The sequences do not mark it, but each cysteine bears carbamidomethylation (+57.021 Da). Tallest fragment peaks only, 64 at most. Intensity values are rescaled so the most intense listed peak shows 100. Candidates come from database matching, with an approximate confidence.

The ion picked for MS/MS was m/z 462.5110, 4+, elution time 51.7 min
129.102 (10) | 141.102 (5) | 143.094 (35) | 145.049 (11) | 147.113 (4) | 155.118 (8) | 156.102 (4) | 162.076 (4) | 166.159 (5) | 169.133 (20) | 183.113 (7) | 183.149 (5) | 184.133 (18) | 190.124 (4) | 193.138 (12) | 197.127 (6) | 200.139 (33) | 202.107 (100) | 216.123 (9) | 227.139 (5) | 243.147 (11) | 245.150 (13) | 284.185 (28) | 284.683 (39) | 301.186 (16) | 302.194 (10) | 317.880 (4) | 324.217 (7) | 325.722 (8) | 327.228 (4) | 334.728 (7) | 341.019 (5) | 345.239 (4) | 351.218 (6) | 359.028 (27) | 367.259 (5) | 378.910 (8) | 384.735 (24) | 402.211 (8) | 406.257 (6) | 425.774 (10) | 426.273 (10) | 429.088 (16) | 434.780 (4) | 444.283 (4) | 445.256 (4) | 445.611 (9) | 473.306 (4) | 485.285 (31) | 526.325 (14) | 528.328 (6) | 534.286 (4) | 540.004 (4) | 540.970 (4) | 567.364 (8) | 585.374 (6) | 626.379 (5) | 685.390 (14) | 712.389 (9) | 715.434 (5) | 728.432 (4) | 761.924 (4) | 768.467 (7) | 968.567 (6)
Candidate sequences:
  NIPVGSVIHCVELKPGK (0.90)
Mods: only the fixed ones | Formula: C82H139N23O23S | Calculated mass: 1846.0135 Da | Mass error: +0.8 ppm | Explained intensity: 11% | Bonds covered: 5 of 16 | Measured neutral mass: 1846.015 Da
Ion assignments:
129.102 (10) = y1-H2O | 141.102 (5) = ? | 143.094 (35) = ? | 145.049 (11) = ? | 147.113 (4) = y1 | 155.118 (8) = ? | 156.102 (4) = ? | 162.076 (4) = ? | 166.159 (5) = ? | 169.133 (20) = ? | 183.113 (7) = ? | 183.149 (5) = ? | 184.133 (18) = ? | 190.124 (4) = ? | 193.138 (12) = ? | 197.127 (6) = ? | 200.139 (33) = a2 | 202.107 (100) = ? | 216.123 (9) = ? | 227.139 (5) = ? | 243.147 (11) = ? | 245.150 (13) = ? | 284.185 (28) = ? | 284.683 (39) = ? | 301.186 (16) = y3 | 302.194 (10) = ? | 317.880 (4) = ? | 324.217 (7) = ? | 325.722 (8) = ? | 327.228 (4) = ? | 334.728 (7) = ? | 341.019 (5) = ? | 345.239 (4) = ? | 351.218 (6) = ? | 359.028 (27) = ? | 367.259 (5) = ? | 378.910 (8) = ? | 384.735 (24) = ? | 402.211 (8) = ? | 406.257 (6) = ? | 425.774 (10) = ? | 426.273 (10) = ? | 429.088 (16) = ? | 434.780 (4) = ? | 444.283 (4) = ? | 445.256 (4) = ? | 445.611 (9) = ? | 473.306 (4) = ? | 485.285 (31) = ? | 526.325 (14) = ? | 528.328 (6) = ? | 534.286 (4) = y9++ | 540.004 (4) = ? | 540.970 (4) = ? | 567.364 (8) = ? | 585.374 (6) = ? | 626.379 (5) = ? | 685.390 (14) = ? | 712.389 (9) = y13++ | 715.434 (5) = ? | 728.432 (4) = ? | 761.924 (4) = y14++ | 768.467 (7) = ? | 968.567 (6) = ?

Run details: Proteins were proteolysed with trypsin. Precursors were fragmented using HCD; instrument: Q Exactive HF-X.